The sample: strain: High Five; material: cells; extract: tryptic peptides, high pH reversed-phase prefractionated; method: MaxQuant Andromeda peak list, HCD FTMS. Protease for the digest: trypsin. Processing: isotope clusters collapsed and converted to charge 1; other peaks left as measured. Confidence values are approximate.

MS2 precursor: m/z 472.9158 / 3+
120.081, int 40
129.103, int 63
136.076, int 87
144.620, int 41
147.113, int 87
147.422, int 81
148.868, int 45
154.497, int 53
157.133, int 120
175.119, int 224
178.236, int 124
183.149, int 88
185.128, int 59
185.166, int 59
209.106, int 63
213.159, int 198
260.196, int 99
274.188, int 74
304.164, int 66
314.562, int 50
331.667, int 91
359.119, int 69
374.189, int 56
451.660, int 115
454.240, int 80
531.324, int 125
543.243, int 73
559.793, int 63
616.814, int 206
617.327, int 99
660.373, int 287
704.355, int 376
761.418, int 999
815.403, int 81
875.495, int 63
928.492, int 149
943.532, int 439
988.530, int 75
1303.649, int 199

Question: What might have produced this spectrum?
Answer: LADENITEEVRK, 0.99

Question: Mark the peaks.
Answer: 129.103 is y1-H2O; 147.113 is y1; 157.133 is a2; 185.128 is b2; 359.119 is int. DEN; 531.324 is y4; 543.243 is b5; 616.814 is y10++; 660.373 is y5; 761.418 is y6; 988.530 is y8; 1303.649 is y11

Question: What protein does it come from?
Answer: Selenoprotein O (LOC113495728, A0A7E5VQ65, Trichoplusia ni), residues 468 to 479.

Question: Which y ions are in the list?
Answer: y1, y4, y5, y6, y8, y10 and y11.